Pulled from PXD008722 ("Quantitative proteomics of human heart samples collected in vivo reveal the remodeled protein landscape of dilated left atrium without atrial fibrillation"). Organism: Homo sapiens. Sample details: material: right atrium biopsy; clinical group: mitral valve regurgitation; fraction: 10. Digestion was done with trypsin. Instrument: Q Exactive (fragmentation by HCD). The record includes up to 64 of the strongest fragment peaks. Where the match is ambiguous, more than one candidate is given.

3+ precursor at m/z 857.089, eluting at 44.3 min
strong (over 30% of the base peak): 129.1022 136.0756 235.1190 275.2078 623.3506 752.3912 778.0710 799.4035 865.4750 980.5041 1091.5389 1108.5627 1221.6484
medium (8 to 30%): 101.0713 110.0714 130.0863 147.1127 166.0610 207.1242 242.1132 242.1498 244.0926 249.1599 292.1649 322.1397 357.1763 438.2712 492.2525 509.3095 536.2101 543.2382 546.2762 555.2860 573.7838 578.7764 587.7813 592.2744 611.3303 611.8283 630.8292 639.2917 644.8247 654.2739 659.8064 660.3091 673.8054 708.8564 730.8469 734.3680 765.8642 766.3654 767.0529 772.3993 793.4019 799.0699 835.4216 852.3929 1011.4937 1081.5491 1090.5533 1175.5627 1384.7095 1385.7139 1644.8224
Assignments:
* 147.1127 = y_1
* 275.2078 = y_2
* 438.2712 = y_3
* 509.3095 = y_4
* 623.3506 = y_5
* 752.3912 = y_6
* 865.4750 = y_7
* 980.5041 = y_8
* 1108.5627 = y_9
* 1221.6484 = y_10
* 611.3303 = y_10^2+
* 1384.7095 = y_11
* 799.0699 = y_20^3+
* 536.2101 = b_5
* 592.2744 = b_11^2+
* 673.8054 = b_12^2+
* 129.1022 = y_1-H2O
* 130.0863 = y_1-NH3
* 1090.5533 = y_9-H2O
* 1091.5389 = y_9-NH3
* 546.2762 = y_9-NH3^2+
* 242.1132 = a_3
* 207.1242 = internal-PH-CO
* 235.1190 = internal-PH
* 242.1498 = internal-LQ
* 244.0926 = internal-QD
* 292.1649 = internal-YK
* 322.1397 = internal-SAY
* 357.1763 = internal-LQD
* 639.2917 = internal-PHEM[+15.9949]K
* 101.0713 = imm(Q)
* 110.0714 = imm(H)
* 136.0756 = imm(Y)
* 611.8283 = y_10^2+ iso1
* 799.4035 = y_20^3+ iso1
* 1385.7139 = y_11 iso1
Matches: {"GDPHEM[+15.9949]KITSAYLQDIENAYKK isolated at M+2": 0.99}
Chemical formula: C112H175N29O38S; Theoretical neutral mass: 2566.2374 Da; Matched intensity: 74%; Cleavages seen: 13 of 21; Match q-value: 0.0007; Taxon: Homo sapiens; Precursor neutral mass: 2568.245 Da (M+2 peak)